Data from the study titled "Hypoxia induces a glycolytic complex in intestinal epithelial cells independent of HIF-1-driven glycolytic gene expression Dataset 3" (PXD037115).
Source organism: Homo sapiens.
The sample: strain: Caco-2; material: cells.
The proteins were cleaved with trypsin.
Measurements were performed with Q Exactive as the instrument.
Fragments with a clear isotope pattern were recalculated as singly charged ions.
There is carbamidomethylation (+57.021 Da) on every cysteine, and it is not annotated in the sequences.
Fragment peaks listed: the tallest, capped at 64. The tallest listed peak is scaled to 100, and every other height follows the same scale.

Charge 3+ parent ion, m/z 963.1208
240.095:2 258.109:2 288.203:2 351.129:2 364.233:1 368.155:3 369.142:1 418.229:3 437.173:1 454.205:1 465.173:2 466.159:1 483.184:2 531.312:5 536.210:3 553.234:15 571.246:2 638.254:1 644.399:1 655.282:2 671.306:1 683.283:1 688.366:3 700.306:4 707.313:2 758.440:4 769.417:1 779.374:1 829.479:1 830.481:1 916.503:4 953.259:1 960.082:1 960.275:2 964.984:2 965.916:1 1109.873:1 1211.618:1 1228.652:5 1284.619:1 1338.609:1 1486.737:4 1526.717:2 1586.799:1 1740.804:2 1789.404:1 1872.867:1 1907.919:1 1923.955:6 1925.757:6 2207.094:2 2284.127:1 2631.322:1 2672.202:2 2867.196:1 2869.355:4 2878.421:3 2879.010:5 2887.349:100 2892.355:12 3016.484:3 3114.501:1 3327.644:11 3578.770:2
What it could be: {"TLGLYGKDQQEAALVDMVNDGVEDLR, carrying a calcium ion in place of two protons (+37.947 Da) at an undetermined site": "40%", "none of these": "60%"}
Observed mass: 2886.341 Da
Ions assigned: y(2) at 288.20; y(6) at 688.37; b(13)²⁺ at 707.31; b(14) at 1526.72; b(16) at 1740.80; precursor at 2887.35